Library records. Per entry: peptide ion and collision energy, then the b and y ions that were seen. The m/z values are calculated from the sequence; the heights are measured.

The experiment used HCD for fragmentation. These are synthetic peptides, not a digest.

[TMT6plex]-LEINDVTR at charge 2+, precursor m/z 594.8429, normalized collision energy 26
175.119 210 y1
343.254 100 b1
375.235 599 y3
472.297 150 b2
490.262 20 y4
585.381 70 b3
604.305 30 y5
699.424 40 b4
717.389 120 y6
814.451 999 b5
846.432 180 y7
913.519 220 b6
1014.567 220 b7

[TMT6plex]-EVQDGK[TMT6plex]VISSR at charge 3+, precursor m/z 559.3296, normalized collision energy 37
175.119 210 y1
262.151 30 y2
349.183 50 y3
359.213 180 b1
458.281 140 b2
459.800 20 y6(2+)
462.267 60 y4
488.311 999 y7(2+)
545.825 60 y8(2+)
558.327 440 b6(2+)
561.336 60 y5
586.340 90 b3
607.861 330 b7(2+)
609.854 100 y9(2+)
659.388 230 y10(2+)
664.403 200 b8(2+)
701.367 559 b4
707.919 110 b9(2+)
751.435 260 b10(2+)
975.615 20 y7
1090.642 20 y8
1218.700 10 y9
1317.769 10 y10

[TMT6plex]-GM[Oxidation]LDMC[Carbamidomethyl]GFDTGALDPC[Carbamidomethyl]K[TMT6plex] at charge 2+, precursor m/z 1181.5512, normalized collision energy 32
287.192 10 b1
376.276 80 y1
434.227 20 b2
536.306 20 y2
547.311 20 b3
633.359 999 y3
662.338 80 b4
748.386 70 y4
793.379 20 b5
861.470 30 y5
932.507 10 y6
953.409 20 b6
989.529 20 y7
1090.576 70 y8
1157.499 10 b8
1205.603 20 y9
1272.526 30 b9
1409.693 10 y11
1729.743 30 b14

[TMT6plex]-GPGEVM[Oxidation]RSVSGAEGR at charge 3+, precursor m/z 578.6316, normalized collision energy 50
175.119 509 y1
181.095 30 y3(2+)
232.140 899 y2
287.192 400 b1
361.183 60 y3
384.244 30 b2
432.220 50 y4
441.266 380 b3
459.741 60 y9(2+)
489.242 230 y5
570.308 999 b4
576.274 440 y6
669.377 270 b5
675.342 230 y7
687.356 20 b12(2+)
762.374 330 y8
816.412 40 b6

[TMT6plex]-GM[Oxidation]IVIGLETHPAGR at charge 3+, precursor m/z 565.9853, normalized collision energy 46
175.119 250 y1
200.619 20 y4(2+)
232.140 70 y2
269.148 30 y5(2+)
287.192 240 b1
303.178 90 y3
400.230 999 y4
434.227 689 b2
537.289 170 y5
547.311 539 b3
638.337 200 y6
646.380 270 b4
759.464 50 b5
767.379 110 y7
816.485 100 b6
880.464 30 y8
929.569 10 b7
937.485 140 y9
1050.569 60 y10

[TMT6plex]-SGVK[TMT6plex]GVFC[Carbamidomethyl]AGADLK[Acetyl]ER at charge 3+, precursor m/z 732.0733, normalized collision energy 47
175.119 999 y1
304.162 110 y2
317.202 210 b1
374.224 360 b2
415.779 120 b4(2+)
444.289 320 b5(2+)
473.292 220 b3
474.267 90 y3
493.824 310 b6(2+)
567.358 100 b7(2+)
587.351 669 y4
647.373 90 b8(2+)
682.892 30 b9(2+)
702.378 30 y5
711.402 50 b10(2+)
773.415 30 y6
804.434 60 b12(2+)
830.437 40 y7
830.550 40 b4
887.571 30 b5
901.474 60 y8
986.640 20 b6
1061.504 60 y9
1208.573 60 y10
1364.663 30 y12

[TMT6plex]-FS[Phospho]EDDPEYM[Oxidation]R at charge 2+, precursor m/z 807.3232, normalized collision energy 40
175.119 999 y1
377.239 769 b1
485.218 90 y3
544.237 40 b2
673.280 20 b3
711.313 340 y5
788.307 140 b4
903.333 280 b5
1129.429 40 b7

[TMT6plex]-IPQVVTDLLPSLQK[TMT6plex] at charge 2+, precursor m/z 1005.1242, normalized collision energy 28
343.254 999 b1
376.276 90 y1
504.334 70 y2
568.366 30 b3
617.418 30 y3
667.434 120 b4
766.502 90 b5
801.503 629 y5
834.001 290 y13(2+)
914.587 80 y6
982.577 140 b7
1027.671 150 y7
1095.661 80 b8
1142.698 40 y8
1208.745 240 b9
1243.746 120 y9
1342.814 100 y10
1441.883 30 y11
1666.994 300 y13

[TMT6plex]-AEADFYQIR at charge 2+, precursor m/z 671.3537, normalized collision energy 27
175.119 330 y1
288.203 30 y2
301.207 160 b1
416.262 40 y3
430.250 210 b2
501.287 40 b3
579.325 20 y4
616.314 999 b4
726.393 879 y5
763.382 250 b5
841.420 10 y6
912.457 120 y7
926.446 150 b6
1041.500 70 y8
1054.504 190 b7
1167.588 80 b8

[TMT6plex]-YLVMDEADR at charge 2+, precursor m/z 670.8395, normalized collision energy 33
175.119 999 y1
290.146 20 y2
361.183 280 y3
393.234 440 b1
490.226 879 y4
506.318 430 b2
605.253 70 y5
605.386 509 b3
736.293 140 y6
736.427 190 b4
835.361 260 y7
851.453 829 b5
948.445 360 y8
980.496 310 b6
1051.533 120 b7
1166.560 490 b8